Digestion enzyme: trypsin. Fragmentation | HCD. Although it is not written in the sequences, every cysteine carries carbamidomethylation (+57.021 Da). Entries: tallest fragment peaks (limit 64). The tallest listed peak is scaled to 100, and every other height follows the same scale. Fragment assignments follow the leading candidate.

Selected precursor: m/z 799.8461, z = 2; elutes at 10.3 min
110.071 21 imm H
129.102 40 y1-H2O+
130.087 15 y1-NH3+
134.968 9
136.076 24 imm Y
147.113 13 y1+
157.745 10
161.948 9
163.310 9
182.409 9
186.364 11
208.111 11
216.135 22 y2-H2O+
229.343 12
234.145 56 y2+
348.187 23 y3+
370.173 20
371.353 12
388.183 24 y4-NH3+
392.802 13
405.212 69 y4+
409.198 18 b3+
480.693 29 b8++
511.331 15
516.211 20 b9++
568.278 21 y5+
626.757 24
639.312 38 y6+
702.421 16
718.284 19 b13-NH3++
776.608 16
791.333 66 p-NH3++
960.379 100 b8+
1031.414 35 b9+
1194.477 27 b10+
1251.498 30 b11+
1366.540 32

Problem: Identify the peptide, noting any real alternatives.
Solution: HRDGESYDAYGNSK
Confidence in the match: very strong, 99%
Alternatives: none

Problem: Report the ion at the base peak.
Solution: The peak at m/z 960.379 belongs to b8+, i.e. the first 8 residues (HRDGESYD), charge 1+.

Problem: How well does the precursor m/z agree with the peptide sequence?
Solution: By calculation the m/z is 799.8451, which means an error of +1.2 ppm.

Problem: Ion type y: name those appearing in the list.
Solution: y1, y2, y3, y4, y5 and y6.

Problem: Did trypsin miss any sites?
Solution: After R2; 1 in total.